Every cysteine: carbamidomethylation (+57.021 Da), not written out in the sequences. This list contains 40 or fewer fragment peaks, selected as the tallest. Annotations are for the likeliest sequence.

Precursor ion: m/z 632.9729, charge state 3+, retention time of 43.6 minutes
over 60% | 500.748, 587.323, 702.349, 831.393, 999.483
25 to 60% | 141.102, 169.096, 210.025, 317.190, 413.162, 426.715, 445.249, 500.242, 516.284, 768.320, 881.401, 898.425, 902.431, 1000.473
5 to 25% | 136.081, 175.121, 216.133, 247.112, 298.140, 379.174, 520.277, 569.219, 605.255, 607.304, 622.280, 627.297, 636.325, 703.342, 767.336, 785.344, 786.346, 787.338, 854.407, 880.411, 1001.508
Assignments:
ion	m/z
y1 +R	175.121
y3 +AA	317.190
y4 +Q	445.249
y5 +A	516.284
y6 +A	587.323
y7 +D	702.349
y8 +E	831.393
y9 +A	902.431
y10 +P	999.483
y10++	500.242
b5	622.280
b6 +Y	785.344
b7 +I	898.425
b5-NH3	605.255
b6-H2O	767.336
b6-NH3	768.320
b7-H2O	880.411
b7-NH3	881.401
parent-NH3+++	627.297
int(PA-CO)	141.102
int(PA)	169.096
int(SK)	216.133
int(PAE)	298.140
int(PAED)	413.162
int(KDYI)	520.277
Top candidate: QYSKDYIPAEDAAQAAR
Confidence: 99%
PTMs: none | Elemental formula: C82H125N23O29 | Calculated mass: 1895.9014 Da | Intensity explained: 72% | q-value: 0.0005 | Source protein: TNase-like domain-containing protein (CHLRE_01g048150v5, A0A2K3E7W0)

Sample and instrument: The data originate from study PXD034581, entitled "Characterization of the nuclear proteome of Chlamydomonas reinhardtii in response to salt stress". The sample material stems from Chlamydomonas reinhardtii. The study examines how the green alga Chlamydomonas reinhardtii adapts to moderate salt stress, which raises neutral lipid content without slowing growth. Exponential-phase cultures were given 0.1 M NaCl or plain TAP medium for 24 hours, and the nuclear proteome was compared in three biological replicates per condition. Sample conditions: strain: CC-503 cw92 mt+; material: cells; extract: nuclear proteins; medium: TAP medium; time: 24 h. Protease: trypsin. Instrument = maXis.